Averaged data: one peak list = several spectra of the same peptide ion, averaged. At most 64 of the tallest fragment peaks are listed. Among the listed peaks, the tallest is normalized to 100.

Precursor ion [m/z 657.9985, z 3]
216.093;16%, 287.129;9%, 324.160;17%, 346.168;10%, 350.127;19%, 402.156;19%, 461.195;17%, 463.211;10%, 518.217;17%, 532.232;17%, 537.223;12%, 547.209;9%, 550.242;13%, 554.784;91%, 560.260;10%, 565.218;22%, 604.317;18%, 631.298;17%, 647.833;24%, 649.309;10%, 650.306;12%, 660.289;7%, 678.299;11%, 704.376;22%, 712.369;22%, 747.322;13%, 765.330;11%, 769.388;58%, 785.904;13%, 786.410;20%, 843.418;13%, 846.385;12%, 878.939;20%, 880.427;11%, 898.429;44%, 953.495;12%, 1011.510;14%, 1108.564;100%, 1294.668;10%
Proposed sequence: SQADYISVPIEGPYKPAH
Estimated probability: 99%
Formula: C90H134N22O28; Calculated monoisotopic mass: 1970.9738 Da; Bonds covered: 12 of 17; Residues whose order the peaks leave open: S1-Q2, P13-K15, P16-H18
Fragment assignments:
- 1108.564: y10
- 554.784: y10++
- 769.388: y7
- 898.429: y8
- 647.833: y12++
- 712.369: y6
- 565.218: b5
- 704.376: y13++
- 786.410: y14++ M+1
- 878.939: y16++
- 402.156: b4
- 350.127: int(ADY)
- 604.317: y11++
- 324.160: y3
- 216.093: b2
- 1011.510: y9
- 785.904: y14++
- 843.418: y15++
- 747.322: b7-H2O
- 537.223: a5
- 846.385: b8-H2O
- 650.306: a6
- 678.299: b6
- 765.330: b7
- 1294.668: y12
- 463.211: int(ADYI)
- 287.129: b3
- 547.209: b5-H2O
- 660.289: b6-H2O

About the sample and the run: Organism(s): Zea mays. Precursors were fragmented using CID.